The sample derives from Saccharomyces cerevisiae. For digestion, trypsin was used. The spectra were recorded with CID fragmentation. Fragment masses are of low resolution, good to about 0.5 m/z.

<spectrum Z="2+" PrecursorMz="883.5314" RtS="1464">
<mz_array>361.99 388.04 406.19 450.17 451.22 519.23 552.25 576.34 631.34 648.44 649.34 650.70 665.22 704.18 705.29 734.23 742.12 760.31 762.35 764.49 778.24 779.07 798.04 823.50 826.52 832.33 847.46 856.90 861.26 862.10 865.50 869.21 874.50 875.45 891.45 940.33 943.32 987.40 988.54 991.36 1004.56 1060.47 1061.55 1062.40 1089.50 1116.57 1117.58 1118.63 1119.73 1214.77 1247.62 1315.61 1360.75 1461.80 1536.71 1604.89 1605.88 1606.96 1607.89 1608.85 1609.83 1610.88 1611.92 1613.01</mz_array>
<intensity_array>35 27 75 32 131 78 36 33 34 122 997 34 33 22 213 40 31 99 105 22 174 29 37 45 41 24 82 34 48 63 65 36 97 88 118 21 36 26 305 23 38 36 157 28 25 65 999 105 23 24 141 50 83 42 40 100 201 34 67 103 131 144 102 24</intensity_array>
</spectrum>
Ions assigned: y1+ +K(+304.21) 451.22; y2+ +T 552.25; y3+ +P 649.34; y4+ +E 778.24; y5+ +L 891.45; y6+ +I 1004.56; y7+ +G 1061.55; y9+ +GE 1247.62; y10+ +L 1360.75; b1+ +(+304.21)-T 406.19; b2+ +L 519.23; b3+ +G 576.34; b4+ +E 705.29; b5+ +G 762.35; b7+ +IL 988.54; b8+ +E 1117.58; b10+ +PT 1315.61; y3-H2O+ 631.34; y4-H2O+ 760.31; a6+ 847.46; p-H2O++ 874.50; y4+ 13C 779.07; y7+ 13C 1062.40; b8+ 13C 1118.63
Hits: {"(+304.21)-TLGEGILEPTK(+304.21)": 0.99}
PTMs: an iTRAQ 8-plex tag on the N-terminus and an iTRAQ 8-plex tag on K11
Calculated monoisotopic mass: 1765.0447 Da
Precursor mass error: +2.0 ppm
Intensity explained: 66%
Bond coverage: 10 of 10
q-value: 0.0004
From protein: Bifunctional purine biosynthetic protein ADE5,7 (ADE57, P07244)
Position in protein: 667-677
Order not shown by the fragments: none